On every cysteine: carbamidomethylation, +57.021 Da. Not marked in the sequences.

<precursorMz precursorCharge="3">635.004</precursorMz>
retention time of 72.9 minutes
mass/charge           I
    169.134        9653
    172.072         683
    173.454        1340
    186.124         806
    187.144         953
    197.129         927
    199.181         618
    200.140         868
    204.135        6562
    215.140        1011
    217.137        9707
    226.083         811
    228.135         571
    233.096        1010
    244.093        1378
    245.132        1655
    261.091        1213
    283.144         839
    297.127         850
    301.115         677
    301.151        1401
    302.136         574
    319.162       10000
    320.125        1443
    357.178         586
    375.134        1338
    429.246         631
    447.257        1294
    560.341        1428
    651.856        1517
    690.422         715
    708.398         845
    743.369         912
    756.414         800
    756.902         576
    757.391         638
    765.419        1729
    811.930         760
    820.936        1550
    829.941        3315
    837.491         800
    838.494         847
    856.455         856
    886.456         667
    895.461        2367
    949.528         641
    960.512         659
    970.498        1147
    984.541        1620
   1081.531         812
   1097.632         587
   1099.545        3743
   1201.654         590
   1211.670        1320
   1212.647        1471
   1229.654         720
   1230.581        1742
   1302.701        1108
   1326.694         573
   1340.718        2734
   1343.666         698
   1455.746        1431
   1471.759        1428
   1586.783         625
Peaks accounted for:
- 204.135: y2+
- 319.162: y3+
- 447.257: y4+
- 560.341: y5+
- 960.512: y8+
- 1201.654: y10+
- 1302.701: y11+
- 651.856: y11++
- 708.398: y12++
- 765.419: y13++
- 829.941: y14++
- 895.461: y15++
- 245.132: b2+
- 1343.666: b11+
- 186.124: y2-H2O+
- 301.151: y3-H2O+
- 302.136: y3-NH3+
- 429.246: y4-H2O+
- 756.414: y13-H2O++
- 756.902: y13-NH3++
- 820.936: y14-H2O++
- 886.456: y15-H2O++
- 217.137: a2+
- 187.144: int(LT-CO)
- 197.129: int(LT-H2O)
- 200.140: int(NL-CO)
- 215.140: int(LT)
- 226.083: int(EN-H2O)
- 228.135: int(NL)
- 233.096: int(ME-CO)
- 244.093: int(EN)
- 261.091: int(ME)
- 357.178: int(ENL)
- 375.134: int(MEN)
Putative peptide: IMENLTQIREDIKN[+0.9840]GK
Estimated confidence: 0.99
Other possibilities: none
PTMs: deamidation on N14
Calculated mass: 1901.9881 Da
Intensity explained: 59%
Bonds covered: 11 of 15
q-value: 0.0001
Source protein: Bacterial extracellular solute-binding protein, family 7 (HMPREF0397_0438, D5RB53)
Measured neutral mass: 1901.990 Da

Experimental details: The sample analysed here came from Fusobacterium nucleatum subsp. nucleatum ATCC 23726. Sample details: strain: ATCC 23726; material: cells; genome: NZ_CP028109.1. Proteins were cut into peptides with trypsin. For these measurements the instrument was Orbitrap Fusion and fragmentation was done by HCD.